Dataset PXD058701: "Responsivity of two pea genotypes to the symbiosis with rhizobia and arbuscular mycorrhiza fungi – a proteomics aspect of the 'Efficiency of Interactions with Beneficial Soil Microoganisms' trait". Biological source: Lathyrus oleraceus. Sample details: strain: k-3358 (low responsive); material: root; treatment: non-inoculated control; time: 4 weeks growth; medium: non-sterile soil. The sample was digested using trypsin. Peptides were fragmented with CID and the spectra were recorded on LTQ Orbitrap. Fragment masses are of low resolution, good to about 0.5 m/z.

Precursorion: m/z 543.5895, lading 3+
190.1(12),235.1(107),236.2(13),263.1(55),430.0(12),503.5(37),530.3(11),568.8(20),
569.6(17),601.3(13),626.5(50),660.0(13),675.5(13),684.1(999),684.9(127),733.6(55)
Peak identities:
ion	m/z
y_12 2+	684.1
a_2	235.1
y_13 2+	733.6
b_2	263.1
y_11 2+	626.5
y_9 2+	503.5
y_10 2+	568.8
Possible sequences:
1. YVDDMFSGIAAHFR	99%
Molecular formula: C74H105N19O21S
Theoretical neutral mass: 1627.7453 Da
Precursor error: +0.8 ppm
Bond coverage: 5 of 13
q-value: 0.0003
Protein's organism: Pisum sativum
Residues the ladder does not order: F6-R14